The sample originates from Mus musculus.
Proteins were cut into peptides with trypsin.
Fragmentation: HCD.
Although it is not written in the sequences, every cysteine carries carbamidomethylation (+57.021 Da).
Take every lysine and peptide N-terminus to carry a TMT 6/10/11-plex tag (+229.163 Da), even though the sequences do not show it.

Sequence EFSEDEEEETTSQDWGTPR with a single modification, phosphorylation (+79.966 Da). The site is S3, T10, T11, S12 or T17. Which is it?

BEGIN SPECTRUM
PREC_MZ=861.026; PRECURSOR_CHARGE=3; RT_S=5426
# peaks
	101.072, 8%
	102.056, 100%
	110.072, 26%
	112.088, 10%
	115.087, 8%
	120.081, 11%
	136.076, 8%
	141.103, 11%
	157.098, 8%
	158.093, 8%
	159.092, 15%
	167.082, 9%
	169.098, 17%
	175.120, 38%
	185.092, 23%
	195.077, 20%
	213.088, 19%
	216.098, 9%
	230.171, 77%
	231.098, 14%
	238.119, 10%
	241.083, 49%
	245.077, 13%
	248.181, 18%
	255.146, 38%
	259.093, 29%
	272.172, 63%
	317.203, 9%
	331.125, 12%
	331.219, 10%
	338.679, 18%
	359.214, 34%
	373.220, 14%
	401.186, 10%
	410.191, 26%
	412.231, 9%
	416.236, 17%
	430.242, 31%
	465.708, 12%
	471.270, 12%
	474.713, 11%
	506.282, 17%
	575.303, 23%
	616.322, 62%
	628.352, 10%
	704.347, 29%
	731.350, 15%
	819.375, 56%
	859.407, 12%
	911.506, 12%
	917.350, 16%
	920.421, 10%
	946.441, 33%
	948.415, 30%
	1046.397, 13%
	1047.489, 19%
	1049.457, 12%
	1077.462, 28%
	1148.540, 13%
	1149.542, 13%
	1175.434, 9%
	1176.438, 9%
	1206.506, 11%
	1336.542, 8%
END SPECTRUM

S3, not T10, is consistent with b5+ at 917.350, b6+ at 1046.397 and y10+ at 1148.540. The modification must be on S3, not on T11, to fit b5+ at 917.350, b6+ at 1046.397 and y9+ at 1047.489. The modification must be on S3, not on S12, to fit b5+ at 917.350, y8+ at 946.441 and y9+ at 1047.489. Site = S3; peptide = EFS[+79.9663]EDEEEETTSQDWGTPR.

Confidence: confident
Peak assignments:
102.056,imm. E
230.171,intact tag
272.172,y2+
616.322,y5+
819.375,b5-H3PO4+
241.083,internal EE-H2O
175.120,y1+
255.146,y2-NH3+
359.214,b1+
946.441,y8+
430.242,y4+
948.415,b6-H3PO4+
259.093,internal EE
704.347,b4-H3PO4+
1077.462,b7-H3PO4+
575.303,b3-H3PO4+
1047.489,y9+
213.088,internal ET-H2O
506.282,b2+
917.350,b5+
159.092,imm. W
731.350,y6+
231.098,internal ET
373.220,y3+
1046.397,b6+
1149.542,y10+ M+1
1148.540,y10+
245.077,internal ED
331.125,internal SQD
859.407,y7+
1206.506,b8-H3PO4+
120.081,imm. F
331.219,a1+
112.088,imm. R-NH3
1176.438,b7+ M+1
216.098,internal SQ
412.231,y4-H2O+
1175.434,b7+
101.072,imm. Q
158.093,y1-NH3+